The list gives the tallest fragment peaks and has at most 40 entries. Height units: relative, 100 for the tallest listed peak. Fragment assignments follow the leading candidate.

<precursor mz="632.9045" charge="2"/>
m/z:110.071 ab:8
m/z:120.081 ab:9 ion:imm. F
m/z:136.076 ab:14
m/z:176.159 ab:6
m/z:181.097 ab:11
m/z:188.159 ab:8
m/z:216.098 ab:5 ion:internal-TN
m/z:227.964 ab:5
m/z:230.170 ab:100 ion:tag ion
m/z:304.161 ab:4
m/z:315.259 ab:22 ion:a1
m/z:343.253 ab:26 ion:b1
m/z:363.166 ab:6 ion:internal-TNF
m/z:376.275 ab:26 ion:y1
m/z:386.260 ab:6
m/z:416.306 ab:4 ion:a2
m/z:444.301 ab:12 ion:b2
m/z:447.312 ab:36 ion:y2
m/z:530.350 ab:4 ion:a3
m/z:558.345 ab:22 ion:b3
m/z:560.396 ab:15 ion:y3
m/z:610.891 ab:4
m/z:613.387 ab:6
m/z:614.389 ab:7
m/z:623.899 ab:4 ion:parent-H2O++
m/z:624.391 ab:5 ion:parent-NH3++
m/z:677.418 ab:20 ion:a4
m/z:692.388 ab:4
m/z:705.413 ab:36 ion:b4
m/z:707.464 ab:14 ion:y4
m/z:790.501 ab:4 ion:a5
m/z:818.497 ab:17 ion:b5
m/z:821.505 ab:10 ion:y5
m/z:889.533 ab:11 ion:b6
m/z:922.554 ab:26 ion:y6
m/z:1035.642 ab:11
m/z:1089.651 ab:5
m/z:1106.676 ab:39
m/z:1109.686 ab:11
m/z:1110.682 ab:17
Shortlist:
* [TMT6plex]-LTNFIAK[TMT6plex] | 0.99
Calculated mass: 1263.7957 Da
Precursor error: -1.0 ppm
Matched intensity: 73%
Cleavages seen: 6 of 6
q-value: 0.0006
Taxon: Drosophila melanogaster
Residues the ladder does not order: none

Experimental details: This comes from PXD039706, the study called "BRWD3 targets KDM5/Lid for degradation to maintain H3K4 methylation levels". The specimen is from Drosophila melanogaster. The study asks how the Cul4-DDB1 substrate receptor BRWD3 controls H3K4 methylation in Drosophila. Anti-HA immunoprecipitates from embryos expressing BRWD3-HA and from Oregon-R control embryos (three biological replicates each) were TMT-labelled, pooled and analysed together to find BRWD3 interactors. Sample details: material: embryos; time: 18-24 h after egg laying; extract: anti-HA immunoprecipitation; mixed conditions: BRWD3-HA IP and Oregon-R control IP, 3 replicates each. The protease used was trypsin. Tandem mass spectra were obtained on Orbitrap Fusion by means of HCD fragmentation.